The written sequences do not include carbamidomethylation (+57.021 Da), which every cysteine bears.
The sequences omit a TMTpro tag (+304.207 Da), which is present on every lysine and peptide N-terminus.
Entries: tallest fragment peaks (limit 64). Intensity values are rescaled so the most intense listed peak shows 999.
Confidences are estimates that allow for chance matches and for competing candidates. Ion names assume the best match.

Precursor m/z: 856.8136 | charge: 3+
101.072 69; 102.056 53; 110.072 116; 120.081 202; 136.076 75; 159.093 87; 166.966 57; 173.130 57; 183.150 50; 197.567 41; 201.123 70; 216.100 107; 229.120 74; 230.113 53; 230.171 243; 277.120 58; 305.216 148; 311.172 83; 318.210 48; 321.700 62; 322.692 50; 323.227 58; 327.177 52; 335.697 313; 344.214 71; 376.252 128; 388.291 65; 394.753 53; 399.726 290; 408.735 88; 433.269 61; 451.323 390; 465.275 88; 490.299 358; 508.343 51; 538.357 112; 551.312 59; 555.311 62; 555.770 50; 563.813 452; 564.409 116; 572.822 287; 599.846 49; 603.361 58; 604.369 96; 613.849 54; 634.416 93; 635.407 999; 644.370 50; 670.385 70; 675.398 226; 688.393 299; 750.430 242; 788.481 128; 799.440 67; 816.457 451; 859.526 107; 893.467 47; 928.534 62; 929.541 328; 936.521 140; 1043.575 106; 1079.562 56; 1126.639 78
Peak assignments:
635.407 y(3)
816.457 b(5)
451.323 y(1)
490.299 b(2)
929.541 b(6)
688.393 b(4)
750.430 y(4)
120.081 imm F
305.216 tag ion
936.521 y(5)
376.252 b(1)
538.357 y(2)
216.100 int NT
1043.575 b(7)
159.093 imm W
1126.639 b(8)-H2O
229.120 int VE
670.385 b(4)-H2O
201.123 int TV
101.072 imm Q
799.440 b(5)-NH3
277.120 int EF
173.130 int TV-CO
230.113 int TQ
102.056 imm E
318.210 y(3)(2+)
Likeliest peptide: ANPTQLNTVEFLWDPSK (confidence 90%)
Mods: only the fixed ones; Theoretical neutral mass: 2567.3881 Da; Matched intensity: 54%; Backbone bonds with an ion: 11 of 16; Protein: Alpha-globin transcription factor CP2 (Tfcp2, Q9ERA0); Residues: 165-181; Protein's organism: Mus musculus; Stretches of unproven order: P3-T4, T8-L12

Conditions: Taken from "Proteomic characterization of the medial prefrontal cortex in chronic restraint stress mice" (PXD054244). Sample: Mus musculus. Sample details: material: medial prefrontal cortex. The protein sample was treated with trypsin for digestion. The mass spectrometer was Orbitrap Fusion Lumos.